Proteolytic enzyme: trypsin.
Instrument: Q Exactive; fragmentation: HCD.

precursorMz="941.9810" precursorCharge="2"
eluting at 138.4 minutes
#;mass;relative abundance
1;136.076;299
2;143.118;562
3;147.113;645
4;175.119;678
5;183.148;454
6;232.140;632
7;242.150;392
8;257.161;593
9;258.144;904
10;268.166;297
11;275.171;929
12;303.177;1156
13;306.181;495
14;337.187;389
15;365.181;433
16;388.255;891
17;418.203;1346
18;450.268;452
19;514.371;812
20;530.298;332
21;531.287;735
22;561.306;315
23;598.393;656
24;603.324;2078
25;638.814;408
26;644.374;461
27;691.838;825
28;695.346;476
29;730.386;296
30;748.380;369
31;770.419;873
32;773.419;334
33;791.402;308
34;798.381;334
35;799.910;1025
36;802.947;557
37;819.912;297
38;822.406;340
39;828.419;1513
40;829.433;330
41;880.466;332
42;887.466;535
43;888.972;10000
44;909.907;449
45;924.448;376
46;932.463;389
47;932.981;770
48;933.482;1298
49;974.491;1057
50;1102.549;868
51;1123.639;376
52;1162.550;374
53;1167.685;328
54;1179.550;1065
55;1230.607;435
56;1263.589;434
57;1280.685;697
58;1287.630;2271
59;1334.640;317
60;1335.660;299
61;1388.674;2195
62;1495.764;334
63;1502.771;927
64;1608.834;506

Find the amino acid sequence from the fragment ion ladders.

A precursor at m/z 941.9810 with charge 2+ means a neutral mass of 1881.947 Da.

y ladder, starting at 19.018 for water plus a proton, read from the C-terminus:
y1 175.119: +156.101 = R
y2 232.140: +57.021 = G
y3 303.177: +71.037 = A
y4 418.203: +115.026 = D
y5 531.287: +113.084 = L/I
y6 644.374: +113.087 = L/I
y7 773.419: +129.045 = E
y8 887.466: +114.047 = N
y9 974.491: +87.025 = S
y10 1102.549: +128.058 = Q
y11 1230.607: +128.058 = Q
y12 1287.630: +57.023 = G
y13 1388.674: +101.044 = T
From the last y ion to the whole peptide (MH+): 494.28 = unidentified residues

So far the sequence reads <gap 494.28>TGQQSNELLDAGR, with masses in place of the unread parts. Leu and Ile weigh the same, so both are written L.

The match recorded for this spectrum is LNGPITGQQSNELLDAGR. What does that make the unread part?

LNGPI weighs 494.285, for the gap of 494.28.
The whole peptide comes to 1881.954 Da, against 1881.947 measured.

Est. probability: 0.99
Peak labels: 175.12 [y1 +R], 232.14 [y2 +G], 303.18 [y3 +A], 418.20 [y4 +D], 531.29 [y5 +L], 644.37 [y6 +L], 773.42 [y7 +E], 887.47 [y8 +N], 974.49 [y9 +S], 1102.55 [y10 +Q], 1230.61 [y11 +Q], 1287.63 [y12 +G], 1388.67 [y13 +T], 799.91 [y15^2+ +PI], 828.42 [y16^2+ +G], 791.40 [y15-17^2+], 819.91 [y16-17^2+], 365.18 [b4-17], 1335.66 [b13-17], 257.16 [a3], 932.98 [parent-18^2+], 933.48 [parent-17^2+], 268.17 [internal GPI]